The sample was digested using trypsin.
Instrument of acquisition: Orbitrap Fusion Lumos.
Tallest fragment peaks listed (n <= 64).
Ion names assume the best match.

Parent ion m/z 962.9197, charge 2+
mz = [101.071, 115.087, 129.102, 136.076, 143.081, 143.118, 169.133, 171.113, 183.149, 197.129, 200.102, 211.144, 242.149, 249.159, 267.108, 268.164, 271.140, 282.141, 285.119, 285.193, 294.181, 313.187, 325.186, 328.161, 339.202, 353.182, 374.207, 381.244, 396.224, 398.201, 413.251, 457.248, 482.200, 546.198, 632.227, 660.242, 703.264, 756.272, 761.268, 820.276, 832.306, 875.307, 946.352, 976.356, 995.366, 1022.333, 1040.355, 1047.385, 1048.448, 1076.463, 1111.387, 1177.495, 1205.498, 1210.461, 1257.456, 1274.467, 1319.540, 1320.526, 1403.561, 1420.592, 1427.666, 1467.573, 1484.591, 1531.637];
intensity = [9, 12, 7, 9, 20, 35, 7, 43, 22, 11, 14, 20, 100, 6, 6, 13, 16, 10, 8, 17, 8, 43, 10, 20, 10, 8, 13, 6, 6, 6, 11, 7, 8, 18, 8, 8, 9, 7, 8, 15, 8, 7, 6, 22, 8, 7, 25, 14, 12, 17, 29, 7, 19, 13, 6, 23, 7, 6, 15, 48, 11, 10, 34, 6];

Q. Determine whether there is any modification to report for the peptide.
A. The answer is yes: carbamidomethylation on C12 and oxidation on M17.

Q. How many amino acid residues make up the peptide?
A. 17 amino acid residues.

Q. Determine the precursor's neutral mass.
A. From (m/z − 1.00728) × 2 we get 1923.825 Da.

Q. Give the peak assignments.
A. 101.071: Imm-Q; 115.087: internal AA-28; 136.076: Imm-Y; 143.081: internal AA; 143.118: a2; 171.113: b2; 183.149: internal PL-28; 200.102: internal AQ; 211.144: internal PL; 242.149: b3; 267.108: internal HE; 271.140: internal AAQ; 285.193: a4; 313.187: b4; 339.202: internal QPL; 374.207: internal PLY; 482.200: y4-64; 546.198: y4; 660.242: y5; 756.272: y6-64; 820.276: y6; 976.356: y8-64; 1040.355: y8; 1111.387: y9; 1210.461: y10-64; 1420.592: y12-64; 1467.573: y12-17; 1484.591: y12

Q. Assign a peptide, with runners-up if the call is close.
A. GIAAQPLYAGYC(+57.02)NHENM(+15.99)
Reliability: 90%
Alternative assignments: GIAAQPLYAGYC(+57.02)NH(+15.99)ENM (confidence 10%)